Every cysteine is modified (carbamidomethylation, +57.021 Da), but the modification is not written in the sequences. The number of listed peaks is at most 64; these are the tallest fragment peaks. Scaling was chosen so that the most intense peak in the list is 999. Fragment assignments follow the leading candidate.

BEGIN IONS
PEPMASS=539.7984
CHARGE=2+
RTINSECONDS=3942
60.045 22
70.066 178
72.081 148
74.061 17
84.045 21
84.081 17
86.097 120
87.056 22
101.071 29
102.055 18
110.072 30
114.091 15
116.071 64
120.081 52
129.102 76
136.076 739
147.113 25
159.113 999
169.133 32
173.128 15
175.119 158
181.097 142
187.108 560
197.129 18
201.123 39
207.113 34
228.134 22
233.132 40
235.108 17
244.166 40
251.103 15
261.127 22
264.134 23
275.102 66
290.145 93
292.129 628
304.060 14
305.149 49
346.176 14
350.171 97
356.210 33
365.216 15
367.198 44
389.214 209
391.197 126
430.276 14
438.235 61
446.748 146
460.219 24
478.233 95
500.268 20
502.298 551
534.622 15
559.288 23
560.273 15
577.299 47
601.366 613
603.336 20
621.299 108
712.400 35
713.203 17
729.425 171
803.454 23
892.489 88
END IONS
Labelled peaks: 175.12 y1, 290.15 y2, 389.21 y3, 502.30 y4, 601.37 y5, 729.43 y6, 365.22 y6++, 892.49 y7, 446.75 y7++, 187.11 b2, 350.17 b3, 478.23 b4, 577.30 b5, 712.40 y6-NH3, 356.21 y6-H2O++, 438.24 y7-NH3++, 460.22 b4-H2O, 559.29 b5-H2O, 560.27 b5-NH3, 60.05 a1, 159.11 a2, 228.13 int. QV, 264.13 int. YQ-CO, 292.13 int. YQ, 391.20 int. VYQ, 72.08 imm. V, 84.05 imm. Q-NH3, 86.10 imm. L/I, 101.07 imm. Q, 136.08 imm. Y
Ranked matches:
1) SVYQVIVDR, secure
Mods: none
Elemental formula: C48H79N13O15
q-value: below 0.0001
Organism: Cryptococcus neoformans
Neutral mass: 1077.582 Da
Residues whose order the peaks leave open: S1-V2

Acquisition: Sample origin: Cryptococcus neoformans VNI. Conditions of this sample: strain: clinical isolate 2807 (VNI); material: cytoplasmic protein extract of yeast cells; medium: minimal medium. Proteins were digested with trypsin. Acquisition instrument: Q Exactive HF.